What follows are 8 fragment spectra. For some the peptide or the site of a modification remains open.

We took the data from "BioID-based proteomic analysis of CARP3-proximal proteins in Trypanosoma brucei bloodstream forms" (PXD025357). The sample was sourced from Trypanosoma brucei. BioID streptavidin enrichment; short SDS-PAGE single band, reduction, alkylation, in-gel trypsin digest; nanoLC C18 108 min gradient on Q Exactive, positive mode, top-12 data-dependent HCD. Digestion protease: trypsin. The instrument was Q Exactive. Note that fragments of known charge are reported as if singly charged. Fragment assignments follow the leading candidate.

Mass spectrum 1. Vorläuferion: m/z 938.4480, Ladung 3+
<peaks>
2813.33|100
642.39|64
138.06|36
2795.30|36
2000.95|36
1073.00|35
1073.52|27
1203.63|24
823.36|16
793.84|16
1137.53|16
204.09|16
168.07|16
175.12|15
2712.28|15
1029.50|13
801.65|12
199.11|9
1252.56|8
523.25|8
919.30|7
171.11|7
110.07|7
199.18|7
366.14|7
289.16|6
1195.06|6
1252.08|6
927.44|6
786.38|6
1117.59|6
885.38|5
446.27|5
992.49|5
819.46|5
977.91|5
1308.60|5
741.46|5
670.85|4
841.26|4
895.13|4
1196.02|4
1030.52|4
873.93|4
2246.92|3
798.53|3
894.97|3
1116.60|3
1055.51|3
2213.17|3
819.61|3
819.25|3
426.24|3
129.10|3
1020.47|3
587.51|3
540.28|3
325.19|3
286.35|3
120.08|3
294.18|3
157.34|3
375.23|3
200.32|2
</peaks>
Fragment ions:
175.12,y1 +R
375.23,y3 +SL
446.27,y4 +A
642.39,y6 +PV
741.46,y7 +V
1116.60,y11
1203.63,y12 +S
670.85,y13²⁺ +H
786.38,y16²⁺ +SGS
2000.95,y21
1029.50,y22²⁺ +G
1073.00,y23²⁺ +S
1137.53,y24²⁺ +E
2712.28,y28
199.11,b2 +TP
426.24,b4 +LN
540.28,b5 +N
992.49,y21-NH3²⁺
294.18,b3-H2O
523.25,b5-NH3
171.11,a2
2813.33,precursor
325.19,internal PLN
110.07,immonium H
Sequence: TPLNNESGPGTSSSGSHSSSSNVPVASLR (99%)
Chemical formula: C113H185N37O47
Share of listed intensity explained: 55%
Backbone bonds with an ion: 16 of 28

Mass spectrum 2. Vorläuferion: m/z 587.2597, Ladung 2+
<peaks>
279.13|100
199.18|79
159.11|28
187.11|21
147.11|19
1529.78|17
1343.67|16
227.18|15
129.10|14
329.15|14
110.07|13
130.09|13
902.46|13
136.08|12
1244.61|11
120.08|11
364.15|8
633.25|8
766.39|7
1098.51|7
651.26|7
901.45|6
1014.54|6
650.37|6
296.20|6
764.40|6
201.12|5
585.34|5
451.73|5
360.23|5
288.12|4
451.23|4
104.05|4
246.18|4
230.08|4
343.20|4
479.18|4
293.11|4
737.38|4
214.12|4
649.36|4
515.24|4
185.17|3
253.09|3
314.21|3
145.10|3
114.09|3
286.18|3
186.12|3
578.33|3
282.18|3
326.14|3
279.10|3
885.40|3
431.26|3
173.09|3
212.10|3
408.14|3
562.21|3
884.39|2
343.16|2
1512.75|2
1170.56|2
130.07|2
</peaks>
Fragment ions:
279.13,y2 +PY
173.09,b2 +TA
288.12,b3 +D
651.26,b6 +YEA
562.21,b5-H2O
633.25,b6-H2O
145.10,a2
364.15,internal YEA
408.14,internal DYE
479.18,internal ADYE
104.05,immonium M
136.08,immonium Y
Sequence: TADYEAMIPY (90%)
Chemical formula: C53H76N10O18S
Share of listed intensity explained: 27%
Backbone bonds with an ion: 4 of 9

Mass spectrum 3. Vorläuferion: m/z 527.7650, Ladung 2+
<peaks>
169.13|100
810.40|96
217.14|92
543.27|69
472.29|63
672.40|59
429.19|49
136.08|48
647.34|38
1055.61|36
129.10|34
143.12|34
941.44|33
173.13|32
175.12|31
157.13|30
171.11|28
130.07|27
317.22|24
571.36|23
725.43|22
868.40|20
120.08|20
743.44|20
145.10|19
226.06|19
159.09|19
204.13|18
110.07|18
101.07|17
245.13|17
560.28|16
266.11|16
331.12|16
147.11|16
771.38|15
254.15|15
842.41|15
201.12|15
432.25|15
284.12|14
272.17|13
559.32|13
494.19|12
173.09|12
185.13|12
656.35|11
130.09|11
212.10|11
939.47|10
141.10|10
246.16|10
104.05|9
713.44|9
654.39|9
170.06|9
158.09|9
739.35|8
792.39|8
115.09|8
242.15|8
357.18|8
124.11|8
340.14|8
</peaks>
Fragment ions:
147.11,y1 +K
204.13,y2 +G
317.22,y3 +L
432.25,y4 +D
647.34,y6 +SQ
810.40,y7 +Y
941.44,y8 +M
245.13,b2 +IM
129.10,y1-H2O
130.09,y1-NH3
792.39,y7-H2O
217.14,a2
331.12,internal SQD
494.19,internal YSQD
101.07,immonium Q
104.05,immonium M
136.08,immonium Y
Sequence: IMYSQDLGK (99%)
Chemical formula: C46H75N11O15S
Share of listed intensity explained: 33%
Backbone bonds with an ion: 7 of 8

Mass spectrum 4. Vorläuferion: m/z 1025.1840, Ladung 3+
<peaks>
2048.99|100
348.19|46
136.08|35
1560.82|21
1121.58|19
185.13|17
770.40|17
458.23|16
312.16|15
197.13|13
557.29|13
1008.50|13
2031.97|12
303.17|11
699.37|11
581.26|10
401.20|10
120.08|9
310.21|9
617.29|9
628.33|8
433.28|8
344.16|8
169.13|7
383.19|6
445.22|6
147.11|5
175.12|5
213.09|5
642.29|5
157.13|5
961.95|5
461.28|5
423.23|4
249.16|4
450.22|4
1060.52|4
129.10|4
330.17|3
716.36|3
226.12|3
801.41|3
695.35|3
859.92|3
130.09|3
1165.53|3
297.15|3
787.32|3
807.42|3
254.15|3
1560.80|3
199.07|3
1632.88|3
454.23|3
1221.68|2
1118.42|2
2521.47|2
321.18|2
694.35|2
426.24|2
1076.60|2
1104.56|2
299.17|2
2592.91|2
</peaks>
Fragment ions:
147.11,y1 +K
642.29,y5
2048.99,y17
1060.52,y18²⁺ +A
330.17,b3 +[Acetyl]-SSL
401.20,b4 +A
458.23,b5 +G
557.29,b6 +V
628.33,b7 +A
699.37,b8 +A
770.40,b9 +A
129.10,y1-H2O
130.09,y1-NH3
2031.97,y17-NH3
199.07,b2-H2O
312.16,b3-H2O
383.19,b4-H2O
157.13,internal LA-CO
169.13,internal PV-CO
185.13,internal LA
197.13,internal PV
299.17,internal GQL
423.23,internal PPVE
Sequence: [Acetyl]-SSLAGVAAALAAPPVENWGQLSWIDDQHK (90%)
Chemical formula: C138H209N37O43
Share of listed intensity explained: 49%
Backbone bonds with an ion: 11 of 28

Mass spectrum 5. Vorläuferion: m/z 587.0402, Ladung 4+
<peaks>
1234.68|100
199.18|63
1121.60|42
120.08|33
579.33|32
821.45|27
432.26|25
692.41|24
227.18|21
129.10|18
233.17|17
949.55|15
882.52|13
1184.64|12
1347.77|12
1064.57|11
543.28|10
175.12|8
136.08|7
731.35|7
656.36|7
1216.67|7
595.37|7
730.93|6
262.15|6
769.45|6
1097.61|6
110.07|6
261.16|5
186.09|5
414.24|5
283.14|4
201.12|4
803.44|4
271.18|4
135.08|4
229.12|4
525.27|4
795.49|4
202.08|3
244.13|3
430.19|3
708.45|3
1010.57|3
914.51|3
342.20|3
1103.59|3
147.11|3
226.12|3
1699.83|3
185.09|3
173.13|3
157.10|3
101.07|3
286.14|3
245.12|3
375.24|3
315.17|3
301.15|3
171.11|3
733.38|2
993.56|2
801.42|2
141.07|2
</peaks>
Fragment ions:
147.11,y1 +K
1699.83,y15
186.09,b3 +GGA
129.10,y1-H2O
110.07,immonium H
136.08,immonium Y
Sequence: GGAIPSYYDAVTSHLEAHELSK (60%)

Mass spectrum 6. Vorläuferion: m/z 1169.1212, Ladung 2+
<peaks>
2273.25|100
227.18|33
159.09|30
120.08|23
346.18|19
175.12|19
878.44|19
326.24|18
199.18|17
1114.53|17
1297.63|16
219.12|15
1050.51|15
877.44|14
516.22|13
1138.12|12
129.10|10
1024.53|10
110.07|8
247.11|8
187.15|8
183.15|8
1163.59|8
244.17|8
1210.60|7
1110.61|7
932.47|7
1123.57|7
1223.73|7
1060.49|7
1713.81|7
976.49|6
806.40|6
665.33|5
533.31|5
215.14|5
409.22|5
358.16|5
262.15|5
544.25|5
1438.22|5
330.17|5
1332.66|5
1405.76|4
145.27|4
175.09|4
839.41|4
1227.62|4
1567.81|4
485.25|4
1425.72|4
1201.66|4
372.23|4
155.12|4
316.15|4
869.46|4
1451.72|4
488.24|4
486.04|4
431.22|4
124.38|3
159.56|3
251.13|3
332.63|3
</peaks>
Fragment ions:
175.12,y1 +R
1114.53,y9
1227.62,y10 +L
227.18,b2 +II
326.24,b3 +V
869.46,b8
1223.73,b11 +KLL
199.18,a2
358.16,internal LDE
120.08,immonium F
Sequence: IIVLDEADKLLSQEFTSLM[Oxidation]R (90%)
Chemical formula: C103H173N25O34S
Share of listed intensity explained: 23%
Backbone bonds with an ion: 6 of 19

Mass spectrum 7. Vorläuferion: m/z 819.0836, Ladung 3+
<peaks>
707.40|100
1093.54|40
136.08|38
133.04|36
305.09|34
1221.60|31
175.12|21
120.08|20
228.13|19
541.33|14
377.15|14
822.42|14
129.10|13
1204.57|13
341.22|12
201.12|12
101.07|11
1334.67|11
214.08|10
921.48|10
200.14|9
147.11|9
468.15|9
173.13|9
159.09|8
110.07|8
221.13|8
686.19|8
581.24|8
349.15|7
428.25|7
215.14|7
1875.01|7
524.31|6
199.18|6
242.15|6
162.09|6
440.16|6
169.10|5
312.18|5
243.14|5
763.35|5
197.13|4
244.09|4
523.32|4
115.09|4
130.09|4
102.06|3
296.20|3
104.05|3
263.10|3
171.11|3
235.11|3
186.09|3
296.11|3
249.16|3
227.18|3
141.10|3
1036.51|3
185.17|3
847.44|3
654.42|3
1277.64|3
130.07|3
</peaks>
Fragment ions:
175.12,y1 +R
312.18,y2 +H
707.40,y6
822.42,y7 +D
921.48,y8 +V
1036.51,y9 +D
1093.54,y10 +G
1221.60,y11 +Q
1334.67,y12 +I
1875.01,y17
305.09,b3 +SGC[Carbamidomethyl]
468.15,b4 +Y
581.24,b5 +I
1204.57,y11-NH3
763.35,b7-H2O
440.16,a4
141.10,internal PA-CO
169.10,internal PA
173.13,internal IS-CO
186.09,internal QG
199.18,internal LL-CO
200.14,internal LN-CO
201.12,internal IS
227.18,internal LL
228.13,internal LN
242.15,internal IQ
341.22,internal LLN
428.25,internal SLLN
101.07,immonium Q
110.07,immonium H
133.04,immonium C(cam)
136.08,immonium Y
Sequence: SGC[Carbamidomethyl]YISLLNLIQGDVDPAQVHR (99%)
Chemical formula: C106H171N31O34S
Share of listed intensity explained: 72%
Backbone bonds with an ion: 12 of 21

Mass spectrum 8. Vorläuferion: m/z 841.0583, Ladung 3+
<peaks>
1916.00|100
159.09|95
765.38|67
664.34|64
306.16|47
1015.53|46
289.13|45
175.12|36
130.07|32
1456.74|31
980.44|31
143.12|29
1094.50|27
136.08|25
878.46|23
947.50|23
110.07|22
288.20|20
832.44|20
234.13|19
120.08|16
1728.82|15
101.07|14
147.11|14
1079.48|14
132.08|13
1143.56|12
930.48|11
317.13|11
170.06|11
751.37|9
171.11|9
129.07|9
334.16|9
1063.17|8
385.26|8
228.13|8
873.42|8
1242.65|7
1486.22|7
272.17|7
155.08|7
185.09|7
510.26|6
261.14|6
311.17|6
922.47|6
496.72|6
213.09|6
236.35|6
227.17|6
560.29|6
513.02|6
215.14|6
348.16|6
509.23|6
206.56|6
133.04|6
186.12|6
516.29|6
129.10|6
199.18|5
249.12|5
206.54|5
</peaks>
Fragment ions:
175.12,y1 +R
664.34,y5
765.38,y6 +T
878.46,y7 +L
1015.53,y8 +H
1143.56,y9 +Q
1242.65,y10 +V
751.37,y12²⁺ +C[Carbamidomethyl]V
922.47,y15²⁺ +VQD
1094.50,y18²⁺ +DDN
334.16,b2 +WF
306.16,a2
215.14,internal LT
228.13,internal VQ
101.07,immonium Q
110.07,immonium H
120.08,immonium F
133.04,immonium C(cam)
136.08,immonium Y
159.09,immonium W
Sequence: WFDDNVQDC[Carbamidomethyl]VVQHLTPTQYR (90%)
Chemical formula: C111H161N31O35S
Share of listed intensity explained: 47%
Backbone bonds with an ion: 10 of 19